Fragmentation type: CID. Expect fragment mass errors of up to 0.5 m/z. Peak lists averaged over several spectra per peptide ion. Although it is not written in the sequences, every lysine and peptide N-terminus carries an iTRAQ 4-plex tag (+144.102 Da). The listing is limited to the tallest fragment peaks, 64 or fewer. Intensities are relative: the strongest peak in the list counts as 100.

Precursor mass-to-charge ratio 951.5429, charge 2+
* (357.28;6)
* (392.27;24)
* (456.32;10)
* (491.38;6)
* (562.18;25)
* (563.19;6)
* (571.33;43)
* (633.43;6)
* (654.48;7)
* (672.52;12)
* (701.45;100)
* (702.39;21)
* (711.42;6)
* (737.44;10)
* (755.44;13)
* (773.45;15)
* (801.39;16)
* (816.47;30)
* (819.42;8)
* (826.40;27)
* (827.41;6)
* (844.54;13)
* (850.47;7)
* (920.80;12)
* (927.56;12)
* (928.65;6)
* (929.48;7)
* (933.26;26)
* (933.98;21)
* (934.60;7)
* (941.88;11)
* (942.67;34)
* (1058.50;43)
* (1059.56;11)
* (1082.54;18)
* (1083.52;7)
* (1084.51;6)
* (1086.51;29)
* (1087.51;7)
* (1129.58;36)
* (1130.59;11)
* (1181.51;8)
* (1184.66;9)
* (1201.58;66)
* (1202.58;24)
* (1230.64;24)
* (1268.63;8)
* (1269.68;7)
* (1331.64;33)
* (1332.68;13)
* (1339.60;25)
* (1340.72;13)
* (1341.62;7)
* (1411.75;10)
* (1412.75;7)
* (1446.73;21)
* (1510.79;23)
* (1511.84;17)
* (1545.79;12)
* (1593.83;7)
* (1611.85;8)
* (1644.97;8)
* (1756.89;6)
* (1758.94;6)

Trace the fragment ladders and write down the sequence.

Precursor m/z 951.5429 at 2+ works out to 1901.071 Da neutral mass.

y series read C-terminus first; origin at water plus a proton (19.018):
y2 392.27: +373.25 = a gap, perhaps K(+144.10) + T
y3 491.38: +99.11 = V
y5 701.45: +210.07 = a gap, perhaps L/I + P
y6 816.47: +115.02 = D
y8 1058.50: +242.03 = a gap, perhaps E + L/I, or N + Q
y9 1129.58: +71.08 = A
y10 1230.64: +101.06 = T
y11 1331.64: +101.00 = T
y12 1446.73: +115.09 = D
y13 1545.79: +99.06 = V
y14 1644.97: +99.18 = V
Whole peptide (MH+) minus the last y ion: 257.11 = L/I with the terminal +144.10

Stepping through the b ions from the N-terminus, beginning from a proton (1.007):
b2 357.28: +356.27 = a gap, perhaps D + P, or L/I + V, after taking off the terminal +144.10
b3 456.32: +99.04 = V
b4 571.33: +115.01 = D
b5 672.52: +101.19 = T
b6 773.45: +100.93 = T
b7 844.54: +71.09 = A
b9 1086.51: +241.97 = a gap, perhaps E + L/I, or N + Q
b10 1201.58: +115.07 = D
b12 1411.75: +210.17 = a gap, perhaps L/I + P
b13 1510.79: +99.04 = V
b14 1611.85: +101.06 = T
Mass difference, last b ion to MH+ minus H2O: 272.22 = K(+144.10)

The steps fix LVVDTTA<gap 241.97>D<gap 210.17>VTK, where a mass stands for residues that they leave open. Read L as L or I.

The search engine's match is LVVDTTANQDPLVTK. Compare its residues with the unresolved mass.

NQ accounts for the 241.97 gap (calc. 242.102).
PL accounts for the 210.17 gap (calc. 210.137).
Its calculated mass is 1901.071 Da, and the precursor gives 1901.071.

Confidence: secure, 99%
Labelled peaks: 357.28 [b2] | 392.27 [y2] | 456.32 [b3] | 491.38 [y3] | 571.33 [b4] | 654.48 [b5-18] | 672.52 [b5] | 701.45 [y5] | 702.39 [y5 M+1] | 755.44 [b6-18] | 773.45 [b6] | 816.47 [y6] | 826.40 [b7-18] | 827.41 [b7-18 M+1] | 844.54 [b7] | 927.56 [y7-17] | 928.65 [y7-17 M+1] | 942.67 [precursor-18^2] | 1058.50 [y8] | 1059.56 [y8 M+1] | 1086.51 [b9] | 1087.51 [b9 M+1] | 1129.58 [y9] | 1130.59 [y9 M+1] | 1184.66 [b10-17] | 1201.58 [b10] | 1202.58 [b10 M+1] | 1230.64 [y10] | 1331.64 [y11] | 1332.68 [y11 M+1] | 1411.75 [b12] | 1412.75 [b12 M+1] | 1446.73 [y12] | 1510.79 [b13] | 1511.84 [b13 M+1] | 1545.79 [y13] | 1593.83 [b14-18] | 1611.85 [b14] | 1644.97 [y14]